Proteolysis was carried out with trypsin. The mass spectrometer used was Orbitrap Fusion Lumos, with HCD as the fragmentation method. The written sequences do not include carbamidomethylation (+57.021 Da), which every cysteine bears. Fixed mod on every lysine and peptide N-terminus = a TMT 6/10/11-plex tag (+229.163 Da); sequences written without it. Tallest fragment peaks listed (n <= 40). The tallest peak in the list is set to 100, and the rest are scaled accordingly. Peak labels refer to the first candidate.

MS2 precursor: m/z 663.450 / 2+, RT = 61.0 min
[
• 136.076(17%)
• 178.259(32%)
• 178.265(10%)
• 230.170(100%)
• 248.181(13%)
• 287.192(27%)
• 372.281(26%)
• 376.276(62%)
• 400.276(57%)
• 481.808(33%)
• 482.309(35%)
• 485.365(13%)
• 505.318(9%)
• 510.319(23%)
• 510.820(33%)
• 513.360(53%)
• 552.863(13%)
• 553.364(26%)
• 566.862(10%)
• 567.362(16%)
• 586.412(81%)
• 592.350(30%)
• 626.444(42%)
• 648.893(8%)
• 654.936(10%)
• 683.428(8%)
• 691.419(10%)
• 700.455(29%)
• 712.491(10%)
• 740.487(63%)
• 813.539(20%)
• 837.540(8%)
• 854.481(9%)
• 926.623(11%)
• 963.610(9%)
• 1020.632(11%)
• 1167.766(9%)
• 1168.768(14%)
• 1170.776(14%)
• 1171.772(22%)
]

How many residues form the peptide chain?
Its length is 8 residues.

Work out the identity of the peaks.
376.276  y1
586.412  y3
700.455  y4
813.539  y5
926.623  y6
287.192  b1
400.276  b2
513.360  b3
626.444  b4
740.487  b5
837.540  b6
683.428  y4-NH3
372.281  a2
485.365  a3
712.491  a5
654.936  p-NH3++
230.170  cleaved tag

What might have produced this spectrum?
GIILNPIK (confidence 99%)

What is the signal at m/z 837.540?
The peak at m/z 837.540 belongs to b6, i.e. the first 6 residues (GIILNP), charge 1+.

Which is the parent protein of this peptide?
Biorientation of chromosomes in cell division protein 1 (H671_1g2864, A0A061IIC1), residues 1523 to 1530; it is shared, with other genes numbering 2.